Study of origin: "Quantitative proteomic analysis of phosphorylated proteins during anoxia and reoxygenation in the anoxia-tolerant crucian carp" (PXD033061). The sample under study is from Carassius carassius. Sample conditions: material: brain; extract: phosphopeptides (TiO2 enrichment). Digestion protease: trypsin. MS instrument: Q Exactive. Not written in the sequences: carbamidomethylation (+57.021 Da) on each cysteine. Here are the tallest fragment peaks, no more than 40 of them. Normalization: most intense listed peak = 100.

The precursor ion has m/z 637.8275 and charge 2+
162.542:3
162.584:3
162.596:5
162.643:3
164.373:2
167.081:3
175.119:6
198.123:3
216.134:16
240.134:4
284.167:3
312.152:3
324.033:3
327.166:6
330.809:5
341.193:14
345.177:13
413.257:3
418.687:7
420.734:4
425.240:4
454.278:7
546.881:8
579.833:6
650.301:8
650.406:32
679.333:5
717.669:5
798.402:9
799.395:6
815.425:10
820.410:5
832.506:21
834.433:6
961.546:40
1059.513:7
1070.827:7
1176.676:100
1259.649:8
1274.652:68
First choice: SKELS[Phospho]PVIGHK
Conf.: 99%
Competing matches: n/a
Theoretical neutral mass: 1273.6432 Da | Backbone bonds with an ion: 4 of 10 | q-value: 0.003 | Observed mass: 1273.640 Da
Identified fragments: 198.123 (b2-H2O) | 216.134 (b2) | 327.166 (b3-H2O) | 341.193 (y3) | 345.177 (b3) | 454.278 (y4) | 799.395 (y7-H2O) | 832.506 (y8-H3PO4) | 961.546 (y9-H3PO4) | 1059.513 (y9) | 1274.652 (p)